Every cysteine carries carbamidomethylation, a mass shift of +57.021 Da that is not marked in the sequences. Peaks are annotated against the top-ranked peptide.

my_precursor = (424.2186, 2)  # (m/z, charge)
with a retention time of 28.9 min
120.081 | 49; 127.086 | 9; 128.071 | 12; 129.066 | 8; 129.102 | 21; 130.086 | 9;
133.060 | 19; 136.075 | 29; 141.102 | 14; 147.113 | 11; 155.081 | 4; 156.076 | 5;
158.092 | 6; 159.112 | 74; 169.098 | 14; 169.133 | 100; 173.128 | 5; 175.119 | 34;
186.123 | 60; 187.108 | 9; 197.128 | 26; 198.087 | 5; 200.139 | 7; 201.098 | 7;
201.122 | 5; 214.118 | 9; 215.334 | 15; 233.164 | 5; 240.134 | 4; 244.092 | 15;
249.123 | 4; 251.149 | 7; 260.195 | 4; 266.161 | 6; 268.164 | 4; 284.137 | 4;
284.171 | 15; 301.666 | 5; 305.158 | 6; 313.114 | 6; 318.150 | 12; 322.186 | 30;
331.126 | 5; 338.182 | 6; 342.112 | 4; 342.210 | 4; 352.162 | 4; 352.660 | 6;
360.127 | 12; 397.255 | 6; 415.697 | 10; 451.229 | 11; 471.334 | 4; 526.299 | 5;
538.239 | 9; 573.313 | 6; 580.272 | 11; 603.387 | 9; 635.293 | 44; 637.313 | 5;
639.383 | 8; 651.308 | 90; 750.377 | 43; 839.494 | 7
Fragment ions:
* 175.119 = y1+
* 322.186 = y2+
* 451.229 = y3+
* 580.272 = y4+
* 651.308 = y5+
* 750.377 = y6+
* 197.128 = b2+
* 268.164 = b3+
* 158.092 = y1-NH3+
* 305.158 = y2-NH3+
* 169.133 = a2+
* 120.081 = imm F
Interpretation: PVAEEFR
Conf.: 99%
Chemical formula: C38H58N10O12; Theoretical neutral mass: 846.4236 Da; Explained intensity: 41%; Bonds covered: 6 of 6; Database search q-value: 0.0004; Protein: Apolipoprotein A-I (Apoa1, Q00623); Species: Mus musculus; Termini: one end was not made by the enzyme

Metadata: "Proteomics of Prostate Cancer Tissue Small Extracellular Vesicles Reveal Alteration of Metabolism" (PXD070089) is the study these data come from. organism=Mus musculus. Conditions of this sample: material: prostate tissue small extracellular vesicles; extract: ultracentrifugation with iodixanol density cushion. The sample was digested using trypsin. MS2 spectra: HCD, acquired on Q Exactive HF.